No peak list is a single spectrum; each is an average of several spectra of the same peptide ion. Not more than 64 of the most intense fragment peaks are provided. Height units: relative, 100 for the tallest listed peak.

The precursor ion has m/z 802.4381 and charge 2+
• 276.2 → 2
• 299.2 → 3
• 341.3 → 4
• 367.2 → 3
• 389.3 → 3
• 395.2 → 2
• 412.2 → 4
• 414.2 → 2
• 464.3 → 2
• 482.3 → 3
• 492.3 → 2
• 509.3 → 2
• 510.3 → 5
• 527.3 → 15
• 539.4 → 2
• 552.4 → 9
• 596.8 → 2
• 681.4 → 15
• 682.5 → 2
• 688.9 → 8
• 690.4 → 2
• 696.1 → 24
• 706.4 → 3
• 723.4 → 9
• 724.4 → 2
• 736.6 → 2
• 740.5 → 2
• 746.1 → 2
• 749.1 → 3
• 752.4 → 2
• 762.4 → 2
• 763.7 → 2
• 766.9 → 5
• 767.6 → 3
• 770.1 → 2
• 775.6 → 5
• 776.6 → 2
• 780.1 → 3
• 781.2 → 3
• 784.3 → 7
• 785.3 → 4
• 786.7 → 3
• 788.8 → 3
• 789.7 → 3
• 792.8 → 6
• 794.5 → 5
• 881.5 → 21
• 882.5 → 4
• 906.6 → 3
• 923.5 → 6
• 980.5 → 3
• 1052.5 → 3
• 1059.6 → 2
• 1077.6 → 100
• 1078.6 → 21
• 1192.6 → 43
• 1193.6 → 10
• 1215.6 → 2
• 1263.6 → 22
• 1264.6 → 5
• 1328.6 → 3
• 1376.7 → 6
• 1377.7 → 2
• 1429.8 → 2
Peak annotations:
ion	m/z
y2+ +TR	276.2
y3+ +L	389.3
y4+ +Y	552.4
y5+ +E	681.4
y6+ +I	794.5
y7+ +S	881.5
y8+ +V	980.5
y9+ +P	1077.6
y10+ +D	1192.6
y11+ +A	1263.6
y12+ +L	1376.7
y12++	688.9
b3+ +LNL	341.3
b4+ +A	412.2
b5+ +D	527.3
b7+ +PV	723.4
b9+ +SI	923.5
b10+ +E	1052.5
b11+ +Y	1215.6
b12+ +L	1328.6
b13+ +T	1429.8
y9-H2O+	1059.6
b4-NH3+	395.2
b5-H2O+	509.3
b5-NH3+	510.3
b7-NH3+	706.4
b9-NH3+	906.6
y5+ 13C	682.5
b7+ 13C	724.4
y7+ 13C	882.5
y9+ 13C	1078.6
y10+ 13C	1193.6
y11+ 13C	1264.6
y12+ 13C	1377.7
Candidate: LNLADPVSIEYLTR
Probability: 0.99
Other possibilities: none close
Elemental formula: C72H118N18O23
Monoisotopic mass: 1602.8617 Da
Bond coverage: 12 of 13
Taxon: Schizosaccharomyces pombe
Order not shown by the fragments: L1-N2

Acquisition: Origin (species): Schizosaccharomyces pombe. Dissociation method: CID. Low-resolution MS/MS; allow 0.5 m/z on fragment masses.